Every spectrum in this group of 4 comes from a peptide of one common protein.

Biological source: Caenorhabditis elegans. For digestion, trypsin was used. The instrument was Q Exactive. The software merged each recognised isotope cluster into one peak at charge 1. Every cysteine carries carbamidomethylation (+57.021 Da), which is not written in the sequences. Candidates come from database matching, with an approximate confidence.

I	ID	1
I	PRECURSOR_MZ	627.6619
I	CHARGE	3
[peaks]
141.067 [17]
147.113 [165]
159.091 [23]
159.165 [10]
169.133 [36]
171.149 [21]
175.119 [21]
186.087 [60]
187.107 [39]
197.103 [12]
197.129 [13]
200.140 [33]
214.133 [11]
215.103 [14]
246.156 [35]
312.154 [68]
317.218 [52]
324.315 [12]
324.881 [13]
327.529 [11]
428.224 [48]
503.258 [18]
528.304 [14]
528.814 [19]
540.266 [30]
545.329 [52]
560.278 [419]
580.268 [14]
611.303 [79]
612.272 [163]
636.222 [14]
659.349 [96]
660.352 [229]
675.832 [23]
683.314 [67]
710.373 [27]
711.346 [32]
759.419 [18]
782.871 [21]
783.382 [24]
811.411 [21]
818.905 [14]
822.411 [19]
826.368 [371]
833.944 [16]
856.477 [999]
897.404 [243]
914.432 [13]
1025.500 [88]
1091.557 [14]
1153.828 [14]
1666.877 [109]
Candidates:
#1 VDGRPGEN[+0.9840]AKPVDLDAVK | 0.99
Peak assignments:
* 147.113 = y1+
* 317.218 = y3+
* 545.329 = y5+
* 660.352 = y6+
* 759.419 = y7+
* 856.477 = y8+
* 528.304 = y10++
* 1666.877 = y16+
* 833.944 = y16++
* 215.103 = b2+
* 428.224 = b4+
* 711.346 = b7+
* 826.368 = b8+
* 897.404 = b9+
* 1025.500 = b10+
* 187.107 = a2+
* 169.133 = int(PV-CO)
* 197.129 = int(PV)
* 200.140 = int(AK)
* 312.154 = int(PVD)
* 540.266 = int(PVDLD)
* 611.303 = int(PVDLDA)

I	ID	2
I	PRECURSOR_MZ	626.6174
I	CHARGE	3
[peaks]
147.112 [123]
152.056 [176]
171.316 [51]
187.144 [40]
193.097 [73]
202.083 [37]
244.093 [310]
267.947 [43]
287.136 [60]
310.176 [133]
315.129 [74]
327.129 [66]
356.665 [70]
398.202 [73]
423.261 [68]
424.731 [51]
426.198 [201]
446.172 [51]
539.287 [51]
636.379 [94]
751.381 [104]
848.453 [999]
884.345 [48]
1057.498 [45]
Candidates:
#1 GAN[+0.9840]AMGYSNYPDNVIYK | 0.95
Peak assignments:
* 147.112 = y1+
* 310.176 = y2+
* 423.261 = y3+
* 636.379 = y5+
* 848.453 = y7+
* 424.731 = y7++
* 244.093 = b3+
* 315.129 = b4+
* 446.172 = b5+
* 287.136 = a4+
* 202.083 = int(SN)
* 327.129 = int(PDN)
* 426.198 = int(PDNV)
* 539.287 = int(PDNVI)

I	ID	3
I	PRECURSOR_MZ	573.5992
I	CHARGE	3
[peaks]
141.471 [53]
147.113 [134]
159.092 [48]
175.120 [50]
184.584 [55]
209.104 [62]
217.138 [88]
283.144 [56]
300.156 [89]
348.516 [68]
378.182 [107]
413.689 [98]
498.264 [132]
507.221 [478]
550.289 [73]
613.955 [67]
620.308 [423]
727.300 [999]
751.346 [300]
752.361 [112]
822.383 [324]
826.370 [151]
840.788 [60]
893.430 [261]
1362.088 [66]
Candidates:
#1 THDTSGAGVAAMLECAK | 0.99
Peak assignments:
* 147.113 = y1+
* 378.182 = y3+
* 507.221 = y4+
* 620.308 = y5+
* 751.346 = y6+
* 822.383 = y7+
* 893.430 = y8+
* 727.300 = b8+
* 826.370 = b9+
* 413.689 = b9++

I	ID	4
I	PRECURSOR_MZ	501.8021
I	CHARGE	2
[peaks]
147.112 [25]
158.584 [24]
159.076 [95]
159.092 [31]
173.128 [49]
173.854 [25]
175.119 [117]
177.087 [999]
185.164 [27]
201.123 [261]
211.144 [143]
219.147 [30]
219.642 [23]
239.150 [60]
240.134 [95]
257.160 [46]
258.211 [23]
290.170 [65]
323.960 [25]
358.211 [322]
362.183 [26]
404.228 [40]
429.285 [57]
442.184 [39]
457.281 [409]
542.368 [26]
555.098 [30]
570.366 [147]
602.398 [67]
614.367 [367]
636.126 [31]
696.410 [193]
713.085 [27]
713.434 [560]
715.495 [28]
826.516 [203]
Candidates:
#1 KQPLFVLSA | 0.99
Peak assignments:
* 177.087 = y2+
* 290.170 = y3+
* 257.160 = b2+
* 614.367 = b5+
* 713.434 = b6+
* 826.516 = b7+
* 457.281 = b8++
* 159.076 = y2-H2O+
* 239.150 = b2-H2O+
* 240.134 = b2-NH3+
* 696.410 = b6-NH3+
* 173.128 = int(LS-CO)
* 201.123 = int(LS)
* 211.144 = int(PL)
* 358.211 = int(PLF)
* 570.366 = int(PLFVL)

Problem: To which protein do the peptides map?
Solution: Pyruvate carboxylase 1 (pyc-1, O17732).

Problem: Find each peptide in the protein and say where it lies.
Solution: GANAMGYSNYPDNVIYK (641-657), THDTSGAGVAAMLECAK (768-784), VDGRPGENAKPVDLDAVK (970-987), KQPLFVLSA (1130-1138).

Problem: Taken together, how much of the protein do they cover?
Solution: Covered: 61 of 1175 residues = 5%.